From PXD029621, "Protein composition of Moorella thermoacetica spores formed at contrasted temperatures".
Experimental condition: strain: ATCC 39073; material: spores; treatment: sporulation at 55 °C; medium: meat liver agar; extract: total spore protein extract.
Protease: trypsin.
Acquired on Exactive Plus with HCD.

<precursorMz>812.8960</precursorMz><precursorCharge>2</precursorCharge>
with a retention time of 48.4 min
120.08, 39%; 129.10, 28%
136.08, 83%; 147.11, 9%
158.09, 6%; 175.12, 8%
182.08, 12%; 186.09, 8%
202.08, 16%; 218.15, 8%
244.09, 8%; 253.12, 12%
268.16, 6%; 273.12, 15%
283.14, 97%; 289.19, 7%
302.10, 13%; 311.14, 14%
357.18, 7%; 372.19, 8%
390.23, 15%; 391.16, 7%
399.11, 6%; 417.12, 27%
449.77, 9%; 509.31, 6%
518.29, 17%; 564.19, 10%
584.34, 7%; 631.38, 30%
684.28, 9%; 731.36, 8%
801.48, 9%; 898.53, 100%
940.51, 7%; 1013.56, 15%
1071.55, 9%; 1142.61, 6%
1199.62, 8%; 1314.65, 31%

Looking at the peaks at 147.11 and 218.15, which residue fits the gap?
Delta = 71.04; match: alanine (A) (residue mass 71.04).

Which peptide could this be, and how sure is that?
YFN(deam)GEDPGIIQTAAK
Est. probability: 99%

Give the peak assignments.
147.11 -> y1, 218.15 -> y2, 289.19 -> y3, 390.23 -> y4, 518.29 -> y5, 631.38 -> y6, 801.48 -> y8, 898.53 -> y9, 449.77 -> y9(2+), 1013.56 -> y10, 1142.61 -> y11, 1199.62 -> y12, 1314.65 -> y13, 731.36 -> y14(2+), 311.14 -> b2, 129.10 -> y1-H2O, 283.14 -> a2, 268.16 -> int(PGI), 302.10 -> int(N(deam)GE), 372.19 -> int(QTAA), 417.12 -> int(N(deam)GED), 509.31 -> int(PGIIQ), 120.08 -> imm. F, 136.08 -> imm. Y

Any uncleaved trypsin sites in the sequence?
The peptide contains none.

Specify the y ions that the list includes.
y1, y2, y3, y4, y5, y6, y8, y9, y10, y11, y12, y13 and y14.

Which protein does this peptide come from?
Aldo/keto reductase (Moth_0964, Q2RJW0), residues 267 to 281 (shared; other genes: 2).